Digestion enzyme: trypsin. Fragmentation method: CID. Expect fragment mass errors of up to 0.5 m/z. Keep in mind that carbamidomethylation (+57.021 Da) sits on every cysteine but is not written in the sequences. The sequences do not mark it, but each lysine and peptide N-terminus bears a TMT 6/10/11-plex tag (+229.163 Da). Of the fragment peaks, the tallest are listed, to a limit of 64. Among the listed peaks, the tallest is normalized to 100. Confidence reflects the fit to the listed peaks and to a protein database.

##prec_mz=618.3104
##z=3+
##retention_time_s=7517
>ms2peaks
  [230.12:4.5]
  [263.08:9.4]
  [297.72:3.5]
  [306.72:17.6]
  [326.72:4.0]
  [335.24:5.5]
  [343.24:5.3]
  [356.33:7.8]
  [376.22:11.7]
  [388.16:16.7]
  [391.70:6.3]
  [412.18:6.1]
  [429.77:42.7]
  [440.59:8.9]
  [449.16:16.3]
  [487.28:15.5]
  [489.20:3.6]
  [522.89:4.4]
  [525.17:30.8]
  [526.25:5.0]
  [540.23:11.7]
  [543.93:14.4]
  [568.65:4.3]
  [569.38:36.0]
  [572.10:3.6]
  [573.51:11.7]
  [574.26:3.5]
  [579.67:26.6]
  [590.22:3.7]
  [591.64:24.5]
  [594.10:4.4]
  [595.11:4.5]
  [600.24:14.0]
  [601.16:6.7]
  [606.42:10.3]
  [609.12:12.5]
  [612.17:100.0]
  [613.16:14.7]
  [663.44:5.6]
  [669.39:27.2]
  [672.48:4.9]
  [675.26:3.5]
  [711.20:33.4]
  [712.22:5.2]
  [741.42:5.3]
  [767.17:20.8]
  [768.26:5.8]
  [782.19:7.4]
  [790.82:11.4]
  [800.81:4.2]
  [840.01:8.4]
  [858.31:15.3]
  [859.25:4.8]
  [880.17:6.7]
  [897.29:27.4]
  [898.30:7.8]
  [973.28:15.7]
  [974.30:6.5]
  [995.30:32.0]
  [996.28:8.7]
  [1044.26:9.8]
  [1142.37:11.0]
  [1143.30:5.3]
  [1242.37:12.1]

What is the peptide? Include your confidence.
LS[Phospho]QELDFVSHNVR (0.99)

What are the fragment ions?
mz,ion
263.08,y4++
306.72,y5++
343.24,b1
388.16,y3
412.18,b2-H3PO4
429.77,y7++
440.59,b5++
449.16,b6-H3PO4++
487.28,y8++
489.20,b6-H2O++
522.89,b7-H3PO4++
525.17,y4
526.25,y4 isotope
540.23,b3-H3PO4
543.93,y9++
594.10,y5-H2O
595.11,y5-NH3
612.17,y5
613.16,y5 isotope
672.48,y11++
711.20,y6
712.22,y6 isotope
741.42,b11-H3PO4++
767.17,b4
768.26,b4 isotope
790.82,b12-H3PO4++ or b11++
840.01,b12++
858.31,y7
859.25,y7 isotope
880.17,b5
897.29,b6-H3PO4
898.30,b6-H3PO4 isotope
973.28,y8
974.30,y8 isotope
995.30,b6
996.28,b6 isotope
1142.37,b7
1143.30,b7 isotope

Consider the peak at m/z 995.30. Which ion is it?
m/z 995.30 is b6: the first 6 residues (LSQELD), charge 1+.

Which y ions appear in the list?
y3, y4, y5, y6, y7, y8, y9 and y11.

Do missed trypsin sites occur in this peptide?
It has none.

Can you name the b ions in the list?
b1, b4, b5, b6, b7 and b12.